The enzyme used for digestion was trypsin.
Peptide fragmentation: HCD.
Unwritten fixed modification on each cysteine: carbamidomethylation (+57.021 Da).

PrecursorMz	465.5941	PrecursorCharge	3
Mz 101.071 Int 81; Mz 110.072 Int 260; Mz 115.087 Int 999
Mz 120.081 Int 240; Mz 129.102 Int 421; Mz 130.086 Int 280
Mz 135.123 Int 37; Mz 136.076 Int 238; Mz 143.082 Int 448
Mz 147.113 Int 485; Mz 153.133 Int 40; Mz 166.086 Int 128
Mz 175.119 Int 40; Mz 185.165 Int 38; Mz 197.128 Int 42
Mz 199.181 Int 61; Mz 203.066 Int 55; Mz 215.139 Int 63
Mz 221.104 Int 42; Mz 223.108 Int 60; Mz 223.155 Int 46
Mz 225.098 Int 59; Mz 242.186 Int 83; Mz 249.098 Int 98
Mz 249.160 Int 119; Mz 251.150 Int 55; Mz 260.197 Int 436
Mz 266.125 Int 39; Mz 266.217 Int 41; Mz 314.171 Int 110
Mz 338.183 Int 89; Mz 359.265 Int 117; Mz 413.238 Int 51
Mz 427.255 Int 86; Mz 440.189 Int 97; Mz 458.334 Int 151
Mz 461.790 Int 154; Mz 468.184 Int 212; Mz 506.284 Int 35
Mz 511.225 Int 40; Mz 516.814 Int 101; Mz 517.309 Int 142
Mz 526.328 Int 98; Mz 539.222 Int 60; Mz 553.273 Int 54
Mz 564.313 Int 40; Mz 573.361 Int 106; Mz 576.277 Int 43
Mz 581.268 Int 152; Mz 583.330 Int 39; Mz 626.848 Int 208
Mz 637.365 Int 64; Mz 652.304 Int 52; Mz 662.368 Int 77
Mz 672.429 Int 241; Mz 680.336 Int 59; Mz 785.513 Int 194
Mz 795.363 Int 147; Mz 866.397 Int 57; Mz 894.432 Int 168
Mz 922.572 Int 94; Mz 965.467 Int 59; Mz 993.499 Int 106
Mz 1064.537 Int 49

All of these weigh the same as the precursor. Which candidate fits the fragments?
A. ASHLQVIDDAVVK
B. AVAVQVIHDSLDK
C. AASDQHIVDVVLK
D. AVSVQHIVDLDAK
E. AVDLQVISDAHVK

AASDQHIVDVVLK, listed as C. A count of matched b and y ions gives 2 for A, 2 for B, 13 for C, 2 for D and 2 for E.

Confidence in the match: 0.99
Peak labels: 147.113 y1, 260.197 y2, 359.265 y3, 458.334 y4, 573.361 y5, 672.429 y6, 785.513 y7, 922.572 y8, 461.790 y8^2, 583.330 y10^2, 626.848 y11^2, 662.368 y12^2, 143.082 b2, 129.102 y1-H2O, 130.086 y1-NH3, 242.186 y2-H2O, 516.814 y9-H2O^2, 517.309 y9-NH3^2, 115.087 a2, 203.066 internal-SD, 223.155 internal-HI-CO, 251.150 internal-HI, 266.125 internal-QH, 314.171 internal-VDV, 413.238 internal-VDVV, 427.255 internal-IVDV, 468.184 internal-SDQH, 101.071 immonium Q, 110.072 immonium H